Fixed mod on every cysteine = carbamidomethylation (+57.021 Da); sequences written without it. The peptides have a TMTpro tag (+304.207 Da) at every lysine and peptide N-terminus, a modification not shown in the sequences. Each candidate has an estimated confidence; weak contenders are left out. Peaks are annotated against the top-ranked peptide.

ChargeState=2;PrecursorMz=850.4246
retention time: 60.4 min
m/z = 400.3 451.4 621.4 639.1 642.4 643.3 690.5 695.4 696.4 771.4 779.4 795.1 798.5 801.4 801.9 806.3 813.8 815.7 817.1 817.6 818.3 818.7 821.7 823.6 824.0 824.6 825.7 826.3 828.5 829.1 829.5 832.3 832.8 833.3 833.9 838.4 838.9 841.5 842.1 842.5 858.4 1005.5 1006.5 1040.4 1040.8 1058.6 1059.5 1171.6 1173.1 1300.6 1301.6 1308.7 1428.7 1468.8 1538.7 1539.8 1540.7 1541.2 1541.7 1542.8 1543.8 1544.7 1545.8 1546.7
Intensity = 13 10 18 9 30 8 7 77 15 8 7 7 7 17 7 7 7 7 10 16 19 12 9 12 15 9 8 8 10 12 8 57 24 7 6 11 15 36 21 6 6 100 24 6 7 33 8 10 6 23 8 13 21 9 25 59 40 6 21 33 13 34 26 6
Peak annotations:
ion	m/z
y3	400.3
y5	642.4
y6	771.4
y7	858.4
y8	1005.5
y11	1308.7
b4	695.4
b7	1058.6
b8	1171.6
b9	1300.6
b10	1428.7
b7-18	1040.4
a2	451.4
prec-18^2	841.5
y5+i	643.3
b4+i	696.4
y8+i	1006.5
b7+i	1059.5
b9+i	1301.6
Putative peptide: SSTDFSELEQPR
P(correct): 99%
Modified residues: only the fixed ones
Molecular formula: C66[13C]7H115N17[15N]2O27
Calculated mass: 1698.8385 Da
Matched intensity: 40%
Bond coverage: 8 of 11
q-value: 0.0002
Source protein: Leucine zipper protein 1 (LUZP1, Q86V48)
Residues: 956-967
Stretches of unproven order: S2-D4, P11-R12

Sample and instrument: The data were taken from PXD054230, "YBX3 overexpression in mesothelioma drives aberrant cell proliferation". The sample was prepared from Homo sapiens. Sample conditions: material: cultured cells; extract: OOPS interface (RNA-bound proteins); mixed conditions: mesothelioma patient-derived cell lines 7T, 8T, 13T and healthy primary control cells. Proteins were proteolysed with trypsin. Fragmentation by CID; spectra measured on Orbitrap Fusion Lumos. Low-resolution MS/MS; allow 0.5 m/z on fragment masses.